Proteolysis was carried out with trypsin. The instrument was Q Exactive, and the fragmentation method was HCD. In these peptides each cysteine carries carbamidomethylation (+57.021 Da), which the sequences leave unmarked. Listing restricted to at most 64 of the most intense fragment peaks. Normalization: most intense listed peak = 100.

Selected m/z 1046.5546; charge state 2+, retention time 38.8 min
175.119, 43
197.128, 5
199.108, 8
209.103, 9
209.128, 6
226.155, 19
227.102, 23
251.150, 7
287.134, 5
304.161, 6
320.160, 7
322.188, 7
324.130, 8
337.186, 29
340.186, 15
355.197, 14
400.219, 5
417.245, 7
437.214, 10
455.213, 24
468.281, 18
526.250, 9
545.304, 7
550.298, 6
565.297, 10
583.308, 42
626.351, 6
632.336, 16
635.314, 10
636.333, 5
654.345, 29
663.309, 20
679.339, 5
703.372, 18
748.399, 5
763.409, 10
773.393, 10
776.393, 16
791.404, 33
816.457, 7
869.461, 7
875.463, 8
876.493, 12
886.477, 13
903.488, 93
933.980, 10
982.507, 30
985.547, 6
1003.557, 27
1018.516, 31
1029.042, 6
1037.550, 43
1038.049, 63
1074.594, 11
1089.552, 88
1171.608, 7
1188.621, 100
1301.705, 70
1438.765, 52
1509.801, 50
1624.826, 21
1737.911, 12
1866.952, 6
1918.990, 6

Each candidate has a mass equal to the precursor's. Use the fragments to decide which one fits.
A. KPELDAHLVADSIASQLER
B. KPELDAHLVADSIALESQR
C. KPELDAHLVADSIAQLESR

Option A: KPELDAHLVADSIASQLER. For the b and y ions, the match counts are 28 for A, 25 for B and 25 for C.

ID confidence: confident, 99%
Assigned peaks:
m/z 175.12: y1
m/z 304.16: y2
m/z 417.25: y3
m/z 545.30: y4
m/z 632.34: y5
m/z 703.37: y6
m/z 816.46: y7
m/z 903.49: y8
m/z 1018.52: y9
m/z 1089.55: y10
m/z 1188.62: y11
m/z 1301.71: y12
m/z 1438.77: y13
m/z 1509.80: y14
m/z 1624.83: y15
m/z 1737.91: y16
m/z 869.46: y16^2
m/z 1866.95: y17
m/z 933.98: y17^2
m/z 982.51: y18^2
m/z 226.16: b2
m/z 355.20: b3
m/z 468.28: b4
m/z 583.31: b5
m/z 654.35: b6
m/z 791.40: b7
m/z 1003.56: b9
m/z 1074.59: b10
m/z 287.13: y2-NH3
m/z 400.22: y3-NH3
m/z 209.13: b2-NH3
m/z 337.19: b3-H2O
m/z 565.30: b5-H2O
m/z 636.33: b6-H2O
m/z 773.39: b7-H2O
m/z 886.48: b8-H2O
m/z 985.55: b9-H2O
m/z 1171.61: b11-H2O
m/z 626.35: a6
m/z 763.41: a7
m/z 1037.55: precursor-H2O^2
m/z 1038.05: precursor-NH3^2
m/z 199.11: internal-PE-CO
m/z 209.10: internal-AH
m/z 227.10: internal-PE
m/z 251.15: internal-HL
m/z 322.19: internal-AHL
m/z 324.13: internal-DAH
m/z 340.19: internal-PEL
m/z 437.21: internal-LDAH
m/z 455.21: internal-PELD
m/z 526.25: internal-PELDA
m/z 663.31: internal-PELDAH